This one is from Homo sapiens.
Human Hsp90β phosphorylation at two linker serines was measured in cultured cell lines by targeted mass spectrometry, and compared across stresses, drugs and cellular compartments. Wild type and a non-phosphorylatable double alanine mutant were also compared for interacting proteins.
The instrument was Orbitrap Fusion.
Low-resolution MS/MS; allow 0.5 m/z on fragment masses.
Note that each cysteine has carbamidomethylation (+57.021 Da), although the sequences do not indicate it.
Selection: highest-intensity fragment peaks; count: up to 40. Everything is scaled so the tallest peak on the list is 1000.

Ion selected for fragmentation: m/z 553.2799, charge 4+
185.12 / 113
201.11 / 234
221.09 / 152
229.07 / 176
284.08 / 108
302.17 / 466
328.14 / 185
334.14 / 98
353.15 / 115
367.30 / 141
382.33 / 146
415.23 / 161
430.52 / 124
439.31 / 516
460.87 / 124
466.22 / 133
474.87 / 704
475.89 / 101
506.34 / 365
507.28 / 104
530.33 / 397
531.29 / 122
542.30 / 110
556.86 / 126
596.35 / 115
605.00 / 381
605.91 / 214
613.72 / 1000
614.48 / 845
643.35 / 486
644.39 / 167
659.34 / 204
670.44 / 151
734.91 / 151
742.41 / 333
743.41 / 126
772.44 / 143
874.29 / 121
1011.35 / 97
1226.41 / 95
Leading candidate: NTHATTHNAYDLEVIDIFK(+8.01)
How sure: confident
PTMs: a heavy SILAC label on K19
Chemical formula: C92[13C]6H148N24[15N]2O32
Theoretical neutral mass: 2209.0895 Da
Precursor error: +0.5 ppm
Bond coverage: 12 of 18
Protein's organism: Homo sapiens
Residues the ladder does not order: N1-H3, T5-H7, Y10-D11, F18-K19
Assigned peaks: 613.72 = b11^2, 474.87 = b9^2, 439.31 = b8^2, 643.35 = y5, 302.17 = y2, 530.33 = y4, 605.00 = b11-H2O^2, 742.41 = y6, 644.39 = y5 13C, 415.23 = y3, 734.91 = b13^2, 670.44 = b12^2, 382.33 = b7^2, 743.41 = y6 13C, 531.29 = y4 13C, 596.35 = y15^3, 353.15 = b3, 284.08 = y2-H2O, 1226.41 = b11